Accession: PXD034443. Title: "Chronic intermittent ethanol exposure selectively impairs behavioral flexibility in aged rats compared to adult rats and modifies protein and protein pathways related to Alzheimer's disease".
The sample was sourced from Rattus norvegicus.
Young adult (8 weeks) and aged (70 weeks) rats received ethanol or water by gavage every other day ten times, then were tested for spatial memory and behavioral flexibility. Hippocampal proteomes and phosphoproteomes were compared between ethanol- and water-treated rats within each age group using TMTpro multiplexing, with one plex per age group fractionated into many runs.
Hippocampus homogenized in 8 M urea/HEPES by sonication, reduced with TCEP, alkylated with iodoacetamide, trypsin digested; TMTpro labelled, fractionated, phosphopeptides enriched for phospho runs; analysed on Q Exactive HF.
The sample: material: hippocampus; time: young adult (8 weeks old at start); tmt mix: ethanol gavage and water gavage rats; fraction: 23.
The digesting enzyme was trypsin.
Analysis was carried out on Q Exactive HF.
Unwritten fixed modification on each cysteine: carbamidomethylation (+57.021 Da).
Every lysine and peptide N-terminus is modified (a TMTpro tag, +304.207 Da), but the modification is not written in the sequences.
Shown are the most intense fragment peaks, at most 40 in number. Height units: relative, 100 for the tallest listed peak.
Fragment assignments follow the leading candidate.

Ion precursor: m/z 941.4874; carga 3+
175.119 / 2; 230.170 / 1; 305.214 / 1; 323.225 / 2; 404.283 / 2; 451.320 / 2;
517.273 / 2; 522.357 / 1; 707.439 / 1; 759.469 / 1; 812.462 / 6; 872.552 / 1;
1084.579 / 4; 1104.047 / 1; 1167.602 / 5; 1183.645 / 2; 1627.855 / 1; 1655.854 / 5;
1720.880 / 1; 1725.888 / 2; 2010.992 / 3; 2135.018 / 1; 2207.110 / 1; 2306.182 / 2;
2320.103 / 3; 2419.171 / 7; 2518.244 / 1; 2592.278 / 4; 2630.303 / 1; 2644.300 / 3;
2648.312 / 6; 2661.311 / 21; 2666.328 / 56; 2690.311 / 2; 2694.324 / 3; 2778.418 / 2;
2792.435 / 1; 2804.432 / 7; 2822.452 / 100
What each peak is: 175.119 is y1 +R | 517.273 is y5 | 812.462 is y8 +PVV | 1167.602 is y11 +PEE | 2135.018 is y22 | 2320.103 is y24 +NA | 2419.171 is y25 +V | 404.283 is b1 +V | 759.469 is b5 | 872.552 is b6 +I | 1655.854 is b15 | 2010.992 is b18 +PEE | 2207.110 is b20 +PV | 2306.182 is b21 +V | 2630.303 is b25-18 | 1627.855 is a15 | 2822.452 is precursor | 305.214 is whole tag
Putative IDs:
#1 VVNAAIATASSASGEPEEPVVPSASR with a sodium ion in place of a proton (+21.982 Da); the site is not settled 40%
Neutral mass: 2821.440 Da